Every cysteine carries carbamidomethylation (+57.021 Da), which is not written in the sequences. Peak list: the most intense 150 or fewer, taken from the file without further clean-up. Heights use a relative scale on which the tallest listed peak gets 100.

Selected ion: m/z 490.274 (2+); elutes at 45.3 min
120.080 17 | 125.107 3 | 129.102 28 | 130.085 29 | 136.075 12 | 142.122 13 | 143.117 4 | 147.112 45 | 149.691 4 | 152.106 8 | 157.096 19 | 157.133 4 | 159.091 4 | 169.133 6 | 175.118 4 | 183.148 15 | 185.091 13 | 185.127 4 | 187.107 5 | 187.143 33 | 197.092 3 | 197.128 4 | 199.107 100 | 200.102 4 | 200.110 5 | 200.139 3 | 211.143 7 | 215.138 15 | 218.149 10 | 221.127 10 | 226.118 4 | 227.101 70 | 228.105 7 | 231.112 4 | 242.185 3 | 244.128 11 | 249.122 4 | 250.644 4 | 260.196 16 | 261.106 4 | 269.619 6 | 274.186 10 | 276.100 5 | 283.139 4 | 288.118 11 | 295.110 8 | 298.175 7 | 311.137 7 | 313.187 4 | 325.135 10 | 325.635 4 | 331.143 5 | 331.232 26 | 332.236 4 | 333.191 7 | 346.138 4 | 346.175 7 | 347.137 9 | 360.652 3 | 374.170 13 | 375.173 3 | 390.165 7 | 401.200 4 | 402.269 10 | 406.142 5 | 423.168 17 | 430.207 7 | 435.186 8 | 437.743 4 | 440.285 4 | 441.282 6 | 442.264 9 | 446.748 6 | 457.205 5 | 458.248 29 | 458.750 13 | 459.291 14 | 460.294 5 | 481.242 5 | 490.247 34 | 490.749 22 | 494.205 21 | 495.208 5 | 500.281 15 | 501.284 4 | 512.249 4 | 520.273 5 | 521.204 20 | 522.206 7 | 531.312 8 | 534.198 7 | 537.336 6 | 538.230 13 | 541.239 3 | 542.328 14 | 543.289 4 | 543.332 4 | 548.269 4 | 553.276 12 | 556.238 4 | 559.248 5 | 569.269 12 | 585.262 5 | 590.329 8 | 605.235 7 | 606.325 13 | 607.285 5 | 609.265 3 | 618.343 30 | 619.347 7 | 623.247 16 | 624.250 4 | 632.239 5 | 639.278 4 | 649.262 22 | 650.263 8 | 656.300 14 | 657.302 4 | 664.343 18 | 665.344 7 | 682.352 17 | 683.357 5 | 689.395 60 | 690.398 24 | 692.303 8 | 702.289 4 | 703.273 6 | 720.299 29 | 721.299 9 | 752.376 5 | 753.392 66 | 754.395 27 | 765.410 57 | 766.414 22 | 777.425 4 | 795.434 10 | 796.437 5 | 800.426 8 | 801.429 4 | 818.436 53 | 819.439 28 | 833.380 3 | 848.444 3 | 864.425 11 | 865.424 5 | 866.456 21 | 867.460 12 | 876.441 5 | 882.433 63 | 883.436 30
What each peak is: y7 = 765.410, y1 = 147.112, a2 = 187.143, y6 = 618.343, y1-NH3 = 130.085, y1-H2O = 129.102, y3 = 331.232, y7 isotope = 766.414, y8 = 866.456, imm F = 120.080, b2 = 215.138, y8 isotope = 867.460, SEA internal = 288.118, y4 = 402.269, y2 = 218.149, y5 = 531.312, FSEA internal = 435.186, y6 isotope = 619.347, b2-H2O = 197.128, SEAL internal = 401.200, y3 isotope = 332.236, y2-H2O = 200.139, y8-H2O = 848.444
What it could be:
  LTFSEALAK | 0.99
Modifications: none; Molecular formula: C45H74N10O14; Theoretical neutral mass: 978.5386 Da; Matched intensity: 22%; Backbone bonds with an ion: 8 of 8; Residues whose order the peaks leave open: none

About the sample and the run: Protease: trypsin. These are HCD spectra acquired on Orbitrap Fusion Lumos.